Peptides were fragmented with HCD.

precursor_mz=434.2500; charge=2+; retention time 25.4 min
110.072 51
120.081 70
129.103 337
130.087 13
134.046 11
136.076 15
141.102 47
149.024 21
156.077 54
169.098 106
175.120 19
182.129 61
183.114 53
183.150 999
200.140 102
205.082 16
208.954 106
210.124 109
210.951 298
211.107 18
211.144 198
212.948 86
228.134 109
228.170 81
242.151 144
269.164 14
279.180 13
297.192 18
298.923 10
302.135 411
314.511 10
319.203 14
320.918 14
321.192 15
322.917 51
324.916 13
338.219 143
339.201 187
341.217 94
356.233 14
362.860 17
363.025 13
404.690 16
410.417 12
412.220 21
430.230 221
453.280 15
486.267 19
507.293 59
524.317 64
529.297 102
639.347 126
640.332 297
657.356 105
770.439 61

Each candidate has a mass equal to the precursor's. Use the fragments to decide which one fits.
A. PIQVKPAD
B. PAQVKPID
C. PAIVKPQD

A - PIQVKPAD.

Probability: 0.99
Ion assignments:
  134.046 y1
  141.102 int. PA-CO
  169.098 int. PA
  183.150 a2
  200.140 int. QV-CO
  205.082 y2
  211.144 b2
  228.134 int. QV
  228.170 int. VK
  242.151 int. IQ
  297.192 int. KPA
  302.135 y3
  321.192 b3-H2O
  339.201 b3
  341.217 int. IQV
  412.220 y4-H2O
  430.230 y4
  453.280 int. QVKP
  529.297 y5
  639.347 y6-H2O
  640.332 y6-NH3
  657.356 y6
  770.439 y7